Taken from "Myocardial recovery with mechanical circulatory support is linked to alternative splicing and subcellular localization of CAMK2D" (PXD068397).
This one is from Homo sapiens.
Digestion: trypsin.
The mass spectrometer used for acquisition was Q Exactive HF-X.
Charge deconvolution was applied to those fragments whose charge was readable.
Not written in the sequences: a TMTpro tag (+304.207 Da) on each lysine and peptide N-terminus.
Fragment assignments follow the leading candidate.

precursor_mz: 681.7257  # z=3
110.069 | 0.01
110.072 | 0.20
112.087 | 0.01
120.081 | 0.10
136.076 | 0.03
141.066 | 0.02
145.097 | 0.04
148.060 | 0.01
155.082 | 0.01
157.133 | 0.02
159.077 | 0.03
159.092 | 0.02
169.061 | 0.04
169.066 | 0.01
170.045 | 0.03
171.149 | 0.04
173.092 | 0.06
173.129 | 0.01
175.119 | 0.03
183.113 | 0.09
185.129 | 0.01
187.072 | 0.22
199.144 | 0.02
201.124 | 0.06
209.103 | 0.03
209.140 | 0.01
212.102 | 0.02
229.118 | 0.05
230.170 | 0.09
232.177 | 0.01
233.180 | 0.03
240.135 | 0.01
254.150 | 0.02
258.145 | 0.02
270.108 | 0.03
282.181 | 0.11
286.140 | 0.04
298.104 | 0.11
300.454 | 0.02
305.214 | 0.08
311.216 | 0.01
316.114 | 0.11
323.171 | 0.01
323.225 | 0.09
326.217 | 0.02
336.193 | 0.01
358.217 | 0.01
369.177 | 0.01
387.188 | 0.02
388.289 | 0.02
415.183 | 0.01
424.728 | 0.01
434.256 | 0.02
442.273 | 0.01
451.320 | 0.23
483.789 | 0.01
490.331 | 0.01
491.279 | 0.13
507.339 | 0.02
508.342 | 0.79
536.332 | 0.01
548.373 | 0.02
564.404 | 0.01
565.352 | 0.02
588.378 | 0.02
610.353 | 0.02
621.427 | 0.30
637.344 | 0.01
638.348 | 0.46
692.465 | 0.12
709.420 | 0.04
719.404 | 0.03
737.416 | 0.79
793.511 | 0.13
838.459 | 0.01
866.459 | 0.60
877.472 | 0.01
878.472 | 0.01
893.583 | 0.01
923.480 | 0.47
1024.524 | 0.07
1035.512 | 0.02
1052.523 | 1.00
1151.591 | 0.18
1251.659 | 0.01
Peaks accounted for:
451.32  y1 +K
508.34  y2 +G
621.43  y3 +L
311.22  y3++
692.47  y4 +A
793.51  y5 +T
491.28  b2 +GE
638.35  b3 +F
737.42  b4 +V
866.46  b5 +E
923.48  b6 +G
1052.52  b7 +E
1151.59  b8 +V
490.33  y2-H2O
719.40  b4-H2O
610.35  a3
709.42  a4
838.46  a5
1024.52  a7
145.10  internal TA-CO
155.08  internal TA-H2O
157.13  internal AL-CO
159.08  internal EG-CO
169.06  internal EG-H2O
171.15  internal VV-CO
173.09  internal TA
173.13  internal VT-CO
183.11  internal VT-H2O
185.13  internal AL
187.07  internal EG
199.14  internal VV
201.12  internal VT
229.12  internal VE
286.14  internal VEG
298.10  internal EGE-H2O
316.11  internal EGE
415.18  internal VEGE
120.08  imm(F)
305.21  intact tag
Best candidate: GEFVEGEVVTALGK
How sure: 0.99
Alternative assignments: none in contention
Modifications: only the fixed ones; Precursor error: +0.4 ppm; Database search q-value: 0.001; Neutral mass: 2042.155 Da